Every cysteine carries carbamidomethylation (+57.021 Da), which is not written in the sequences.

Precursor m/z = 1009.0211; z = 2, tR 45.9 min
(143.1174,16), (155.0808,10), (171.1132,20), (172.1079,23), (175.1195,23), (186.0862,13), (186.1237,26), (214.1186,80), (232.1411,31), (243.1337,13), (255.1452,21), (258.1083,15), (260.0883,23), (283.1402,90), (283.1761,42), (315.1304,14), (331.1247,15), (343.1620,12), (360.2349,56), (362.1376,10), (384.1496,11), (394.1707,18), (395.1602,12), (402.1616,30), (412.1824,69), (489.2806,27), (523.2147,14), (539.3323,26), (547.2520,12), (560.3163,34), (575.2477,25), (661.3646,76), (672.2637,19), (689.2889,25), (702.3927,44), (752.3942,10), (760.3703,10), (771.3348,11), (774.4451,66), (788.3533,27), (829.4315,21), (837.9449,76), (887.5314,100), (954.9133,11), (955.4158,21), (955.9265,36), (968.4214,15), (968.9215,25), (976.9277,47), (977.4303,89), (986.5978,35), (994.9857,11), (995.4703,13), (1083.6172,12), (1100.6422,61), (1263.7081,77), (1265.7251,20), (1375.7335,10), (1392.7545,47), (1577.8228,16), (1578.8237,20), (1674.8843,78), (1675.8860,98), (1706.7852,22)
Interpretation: [Carbamyl]-GLEPGQEYNVLLTAEKGR (almost certain, 99%)
Mods: carbamylation on the N-terminus
Elemental formula: C87H141N25O30
Protein match: Tenascin (TNC, P24821)
Observed mass: 2016.028 Da
Residues the ladder does not order: G1-L2, G5-Q6
Peaks accounted for: 175.1195 = y1 +R, 232.1411 = y2 +G, 360.2349 = y3 +K, 489.2806 = y4 +E, 560.3163 = y5 +A, 661.3646 = y6 +T, 774.4451 = y7 +L, 887.5314 = y8 +L, 986.5978 = y9 +V, 1100.6422 = y10 +N, 1263.7081 = y11 +Y, 1392.7545 = y12 +E, 1577.8228 = y14 +GQ, 1674.8843 = y15 +P, 837.9449 = y15++, 214.1186 = b2 +[Carbamyl]-GL, 343.1620 = b3 +E, 1083.6172 = y10-NH3, 1375.7335 = y12-NH3, 752.3942 = y13-NH3++, 829.4315 = y15-NH3++, 186.1237 = a2, 155.0808 = internal PG, 186.0862 = internal GQ, 243.1337 = internal LE, 258.1083 = internal QE, 283.1402 = internal PGQ, 315.1304 = internal GQE, 412.1824 = internal EPGQ, 575.2477 = internal PGQEY, 689.2889 = internal PGQEYN, 1578.8237 = y14 M+1, 1675.8860 = y15 M+1

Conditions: The biological source of the sample is Homo sapiens. The sample: material: lung tissue; clinical group: lung squamous cell carcinoma tumor; method: label-free LC-MS/MS, Q Exactive, basic reversed-phase fractionation; fraction: bRPLC fraction 03. The protease used was trypsin. Peptides were fragmented with HCD.